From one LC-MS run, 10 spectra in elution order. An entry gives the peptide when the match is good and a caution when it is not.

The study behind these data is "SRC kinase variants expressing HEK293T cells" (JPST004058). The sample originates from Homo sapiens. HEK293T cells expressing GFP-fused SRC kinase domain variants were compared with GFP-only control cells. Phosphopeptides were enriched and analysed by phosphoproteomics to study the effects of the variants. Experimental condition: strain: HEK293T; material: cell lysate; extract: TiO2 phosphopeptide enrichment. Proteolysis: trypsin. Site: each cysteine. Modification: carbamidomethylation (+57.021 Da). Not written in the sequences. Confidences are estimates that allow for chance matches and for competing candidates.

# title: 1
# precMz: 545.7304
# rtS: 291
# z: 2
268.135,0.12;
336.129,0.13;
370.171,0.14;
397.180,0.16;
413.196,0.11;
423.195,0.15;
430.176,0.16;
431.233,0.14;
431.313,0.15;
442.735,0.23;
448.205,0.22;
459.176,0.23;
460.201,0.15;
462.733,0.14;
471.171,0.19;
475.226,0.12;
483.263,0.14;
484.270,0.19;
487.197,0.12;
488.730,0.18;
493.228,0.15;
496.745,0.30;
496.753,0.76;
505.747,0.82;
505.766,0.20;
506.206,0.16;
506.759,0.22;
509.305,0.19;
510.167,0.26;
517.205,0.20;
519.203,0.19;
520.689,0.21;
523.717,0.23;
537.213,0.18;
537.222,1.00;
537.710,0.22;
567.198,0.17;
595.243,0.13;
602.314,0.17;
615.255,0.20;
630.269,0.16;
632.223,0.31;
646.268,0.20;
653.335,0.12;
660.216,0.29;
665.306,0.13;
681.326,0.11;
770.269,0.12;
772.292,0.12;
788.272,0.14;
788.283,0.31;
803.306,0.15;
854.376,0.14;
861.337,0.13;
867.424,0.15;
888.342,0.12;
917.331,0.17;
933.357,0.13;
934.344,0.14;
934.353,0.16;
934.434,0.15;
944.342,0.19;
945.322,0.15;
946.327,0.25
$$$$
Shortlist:
  RMY[Phospho]EQQR, low, 50%
Annotation: {"431.233": "y3", "496.745": "p-98^2", "537.213": "p-17^2", "537.710": "p-17^2 isotope", "632.223": "a4", "660.216": "b4", "770.269": "b5-18", "788.283": "b5", "803.306": "y5", "917.331": "y6-17", "934.353": "y6"}

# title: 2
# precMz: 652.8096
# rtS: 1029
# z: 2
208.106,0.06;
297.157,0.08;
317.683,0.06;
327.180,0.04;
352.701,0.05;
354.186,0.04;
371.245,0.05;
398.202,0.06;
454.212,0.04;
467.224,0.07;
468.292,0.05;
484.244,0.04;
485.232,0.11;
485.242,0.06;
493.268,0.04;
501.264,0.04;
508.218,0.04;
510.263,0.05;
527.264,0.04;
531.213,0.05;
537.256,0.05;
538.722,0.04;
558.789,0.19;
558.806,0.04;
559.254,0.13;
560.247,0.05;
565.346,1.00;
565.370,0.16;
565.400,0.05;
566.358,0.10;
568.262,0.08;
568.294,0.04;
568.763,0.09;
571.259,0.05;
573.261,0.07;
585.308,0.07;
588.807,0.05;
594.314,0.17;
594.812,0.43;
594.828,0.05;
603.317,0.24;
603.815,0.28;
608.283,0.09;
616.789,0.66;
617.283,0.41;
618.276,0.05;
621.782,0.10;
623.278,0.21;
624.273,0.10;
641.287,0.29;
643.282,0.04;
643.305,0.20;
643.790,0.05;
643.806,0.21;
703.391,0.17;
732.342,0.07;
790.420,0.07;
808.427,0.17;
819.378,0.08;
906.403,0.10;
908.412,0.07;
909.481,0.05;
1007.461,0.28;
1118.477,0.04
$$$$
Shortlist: none found

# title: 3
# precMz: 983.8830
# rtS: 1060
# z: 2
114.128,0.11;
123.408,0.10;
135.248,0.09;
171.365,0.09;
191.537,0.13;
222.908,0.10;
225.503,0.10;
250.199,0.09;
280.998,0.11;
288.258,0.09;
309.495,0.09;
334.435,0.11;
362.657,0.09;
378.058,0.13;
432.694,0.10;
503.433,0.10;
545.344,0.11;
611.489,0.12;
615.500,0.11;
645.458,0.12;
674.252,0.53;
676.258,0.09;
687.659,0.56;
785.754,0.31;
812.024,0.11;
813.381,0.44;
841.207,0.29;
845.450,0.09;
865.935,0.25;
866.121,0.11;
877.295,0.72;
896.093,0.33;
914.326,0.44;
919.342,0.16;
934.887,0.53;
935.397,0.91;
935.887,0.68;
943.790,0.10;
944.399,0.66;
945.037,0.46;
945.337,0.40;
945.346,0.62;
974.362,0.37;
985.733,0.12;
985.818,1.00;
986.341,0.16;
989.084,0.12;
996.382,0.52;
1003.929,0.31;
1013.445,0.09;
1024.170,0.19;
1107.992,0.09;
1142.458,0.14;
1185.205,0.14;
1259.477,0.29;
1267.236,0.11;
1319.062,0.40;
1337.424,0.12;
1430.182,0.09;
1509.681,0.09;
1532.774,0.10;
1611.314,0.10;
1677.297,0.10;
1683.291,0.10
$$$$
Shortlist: unknown

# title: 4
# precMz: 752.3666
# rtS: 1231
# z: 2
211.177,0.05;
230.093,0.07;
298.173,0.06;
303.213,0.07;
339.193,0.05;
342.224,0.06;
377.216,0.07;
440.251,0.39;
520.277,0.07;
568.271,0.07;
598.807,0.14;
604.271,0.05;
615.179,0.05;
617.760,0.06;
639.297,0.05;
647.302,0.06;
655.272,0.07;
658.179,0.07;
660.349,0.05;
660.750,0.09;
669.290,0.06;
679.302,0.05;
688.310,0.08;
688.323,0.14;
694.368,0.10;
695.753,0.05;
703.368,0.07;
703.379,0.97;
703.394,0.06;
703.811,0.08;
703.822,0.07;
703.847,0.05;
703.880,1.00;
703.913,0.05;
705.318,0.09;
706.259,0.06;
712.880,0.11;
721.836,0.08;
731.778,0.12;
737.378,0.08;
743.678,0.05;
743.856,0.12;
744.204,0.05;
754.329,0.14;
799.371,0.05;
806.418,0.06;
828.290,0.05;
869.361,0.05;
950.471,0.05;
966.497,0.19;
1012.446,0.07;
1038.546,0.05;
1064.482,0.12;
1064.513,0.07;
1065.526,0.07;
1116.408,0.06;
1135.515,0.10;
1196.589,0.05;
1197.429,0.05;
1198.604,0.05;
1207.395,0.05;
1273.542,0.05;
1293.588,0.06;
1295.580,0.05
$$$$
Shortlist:
  LDPNPEYWEGKR, low, 40%
Annotation: {"298.173": "a3", "303.213": "y2", "342.224": "y3-18", "743.856": "p-17^2", "1064.513": "y8", "1065.526": "y8 isotope"}

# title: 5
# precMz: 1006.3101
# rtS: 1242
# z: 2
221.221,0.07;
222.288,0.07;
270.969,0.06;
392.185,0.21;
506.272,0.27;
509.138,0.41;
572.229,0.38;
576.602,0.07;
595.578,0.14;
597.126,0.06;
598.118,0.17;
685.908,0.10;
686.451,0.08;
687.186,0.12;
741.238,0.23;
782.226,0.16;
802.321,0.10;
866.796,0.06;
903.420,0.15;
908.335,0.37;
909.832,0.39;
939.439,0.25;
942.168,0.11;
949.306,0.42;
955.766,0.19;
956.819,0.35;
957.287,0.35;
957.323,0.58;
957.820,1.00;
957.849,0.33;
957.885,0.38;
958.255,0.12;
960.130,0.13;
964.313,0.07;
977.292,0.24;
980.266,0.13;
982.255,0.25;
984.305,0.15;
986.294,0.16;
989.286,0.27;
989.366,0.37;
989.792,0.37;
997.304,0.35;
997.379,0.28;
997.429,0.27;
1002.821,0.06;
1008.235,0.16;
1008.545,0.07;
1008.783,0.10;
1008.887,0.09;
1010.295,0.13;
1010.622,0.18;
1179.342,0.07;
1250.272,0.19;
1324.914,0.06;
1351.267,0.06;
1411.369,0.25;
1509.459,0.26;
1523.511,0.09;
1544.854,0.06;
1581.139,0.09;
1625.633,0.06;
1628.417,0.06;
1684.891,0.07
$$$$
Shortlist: no confident match

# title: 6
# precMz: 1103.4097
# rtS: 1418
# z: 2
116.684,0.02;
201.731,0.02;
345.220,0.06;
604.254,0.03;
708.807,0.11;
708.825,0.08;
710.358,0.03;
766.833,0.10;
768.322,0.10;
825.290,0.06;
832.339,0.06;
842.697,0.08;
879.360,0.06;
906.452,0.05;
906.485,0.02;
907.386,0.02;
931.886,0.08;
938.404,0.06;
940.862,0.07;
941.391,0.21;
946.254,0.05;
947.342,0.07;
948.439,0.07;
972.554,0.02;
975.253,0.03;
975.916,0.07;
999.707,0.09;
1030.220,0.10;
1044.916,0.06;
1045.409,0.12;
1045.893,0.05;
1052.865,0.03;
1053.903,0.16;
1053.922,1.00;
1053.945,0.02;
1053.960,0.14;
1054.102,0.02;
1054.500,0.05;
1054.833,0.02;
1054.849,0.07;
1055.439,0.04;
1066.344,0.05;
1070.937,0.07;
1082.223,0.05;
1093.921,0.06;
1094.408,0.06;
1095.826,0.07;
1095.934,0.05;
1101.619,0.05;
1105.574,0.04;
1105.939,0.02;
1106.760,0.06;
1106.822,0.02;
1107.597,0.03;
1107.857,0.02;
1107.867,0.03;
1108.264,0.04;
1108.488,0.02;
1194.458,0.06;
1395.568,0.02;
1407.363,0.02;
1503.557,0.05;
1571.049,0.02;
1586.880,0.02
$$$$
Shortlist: none found

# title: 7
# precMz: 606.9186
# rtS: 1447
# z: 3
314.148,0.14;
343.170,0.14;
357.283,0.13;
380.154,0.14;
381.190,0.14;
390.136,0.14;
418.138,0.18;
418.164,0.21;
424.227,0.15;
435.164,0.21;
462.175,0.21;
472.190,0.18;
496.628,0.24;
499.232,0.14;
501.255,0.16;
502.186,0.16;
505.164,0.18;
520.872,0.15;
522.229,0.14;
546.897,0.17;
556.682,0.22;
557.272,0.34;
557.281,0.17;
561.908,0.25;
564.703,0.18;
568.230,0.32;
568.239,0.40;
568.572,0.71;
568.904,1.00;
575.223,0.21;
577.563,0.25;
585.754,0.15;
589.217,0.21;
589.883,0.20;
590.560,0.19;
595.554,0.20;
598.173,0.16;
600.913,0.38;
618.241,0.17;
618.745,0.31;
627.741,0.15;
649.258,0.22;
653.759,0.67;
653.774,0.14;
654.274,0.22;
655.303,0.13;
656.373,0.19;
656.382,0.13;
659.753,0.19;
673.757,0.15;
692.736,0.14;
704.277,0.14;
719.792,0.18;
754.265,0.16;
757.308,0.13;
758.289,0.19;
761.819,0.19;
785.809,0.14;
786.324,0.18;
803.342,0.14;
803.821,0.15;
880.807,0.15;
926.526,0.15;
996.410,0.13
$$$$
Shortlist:
  CAACQRKQQS[Phospho]EDEK selected as M+1, very low, 25%
  RGSDPAS[Phospho]GEVEAS[Phospho]QLR, very low, 5%
More than one sequence is compatible with the scan.
Annotation (first sequence): {"600.913": "p-17^3"}

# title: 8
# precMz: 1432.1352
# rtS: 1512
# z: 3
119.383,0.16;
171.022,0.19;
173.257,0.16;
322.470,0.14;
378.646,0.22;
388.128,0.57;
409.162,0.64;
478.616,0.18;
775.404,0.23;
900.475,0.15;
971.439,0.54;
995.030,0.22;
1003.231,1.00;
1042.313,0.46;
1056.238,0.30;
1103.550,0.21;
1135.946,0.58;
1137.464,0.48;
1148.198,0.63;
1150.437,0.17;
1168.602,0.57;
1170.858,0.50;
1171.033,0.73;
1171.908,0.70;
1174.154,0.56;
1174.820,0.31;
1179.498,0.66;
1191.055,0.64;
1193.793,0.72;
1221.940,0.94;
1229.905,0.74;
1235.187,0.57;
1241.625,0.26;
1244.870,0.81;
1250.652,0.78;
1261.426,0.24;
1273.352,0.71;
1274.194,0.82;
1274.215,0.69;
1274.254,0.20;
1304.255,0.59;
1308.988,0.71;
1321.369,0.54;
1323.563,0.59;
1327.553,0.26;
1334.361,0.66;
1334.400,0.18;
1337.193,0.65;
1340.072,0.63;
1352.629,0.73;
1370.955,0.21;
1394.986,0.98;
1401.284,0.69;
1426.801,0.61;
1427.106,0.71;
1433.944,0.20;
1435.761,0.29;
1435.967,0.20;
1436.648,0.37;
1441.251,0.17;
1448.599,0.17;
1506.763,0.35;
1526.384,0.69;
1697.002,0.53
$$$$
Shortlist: no confident match

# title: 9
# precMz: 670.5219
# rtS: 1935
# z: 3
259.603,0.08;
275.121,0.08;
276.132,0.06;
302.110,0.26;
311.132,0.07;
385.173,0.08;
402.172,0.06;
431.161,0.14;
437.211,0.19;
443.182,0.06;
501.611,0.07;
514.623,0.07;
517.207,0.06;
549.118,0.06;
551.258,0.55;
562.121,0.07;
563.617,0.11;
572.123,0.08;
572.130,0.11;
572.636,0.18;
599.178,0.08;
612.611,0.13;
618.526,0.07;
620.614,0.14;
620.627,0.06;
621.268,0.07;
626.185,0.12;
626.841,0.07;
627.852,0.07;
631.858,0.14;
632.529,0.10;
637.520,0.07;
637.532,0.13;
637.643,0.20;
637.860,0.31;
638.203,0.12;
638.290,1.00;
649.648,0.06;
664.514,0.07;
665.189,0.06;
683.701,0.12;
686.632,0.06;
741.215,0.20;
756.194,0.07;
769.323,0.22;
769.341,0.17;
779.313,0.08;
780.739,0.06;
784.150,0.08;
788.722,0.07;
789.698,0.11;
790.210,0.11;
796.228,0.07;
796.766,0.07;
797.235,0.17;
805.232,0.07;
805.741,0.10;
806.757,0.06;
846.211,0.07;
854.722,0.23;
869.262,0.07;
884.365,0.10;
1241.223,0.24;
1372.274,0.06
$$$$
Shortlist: not identified

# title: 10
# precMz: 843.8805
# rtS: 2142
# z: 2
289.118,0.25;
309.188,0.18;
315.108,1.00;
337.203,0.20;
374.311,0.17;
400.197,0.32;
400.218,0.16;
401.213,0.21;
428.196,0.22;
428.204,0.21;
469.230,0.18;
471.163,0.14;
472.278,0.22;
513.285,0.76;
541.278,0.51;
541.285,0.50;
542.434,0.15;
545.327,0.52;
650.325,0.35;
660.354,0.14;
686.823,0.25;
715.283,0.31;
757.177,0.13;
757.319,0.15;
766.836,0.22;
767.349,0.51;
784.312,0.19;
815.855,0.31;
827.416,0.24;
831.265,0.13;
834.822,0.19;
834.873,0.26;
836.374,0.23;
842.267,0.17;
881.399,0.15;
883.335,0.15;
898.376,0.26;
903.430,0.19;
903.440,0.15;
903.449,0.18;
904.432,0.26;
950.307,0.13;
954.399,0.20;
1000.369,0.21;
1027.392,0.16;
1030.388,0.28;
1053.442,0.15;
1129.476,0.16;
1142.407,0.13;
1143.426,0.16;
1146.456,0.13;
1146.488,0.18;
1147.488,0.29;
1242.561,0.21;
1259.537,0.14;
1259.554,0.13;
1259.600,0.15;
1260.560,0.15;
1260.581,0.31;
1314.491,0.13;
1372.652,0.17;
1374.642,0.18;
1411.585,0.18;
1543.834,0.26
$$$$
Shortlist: unidentified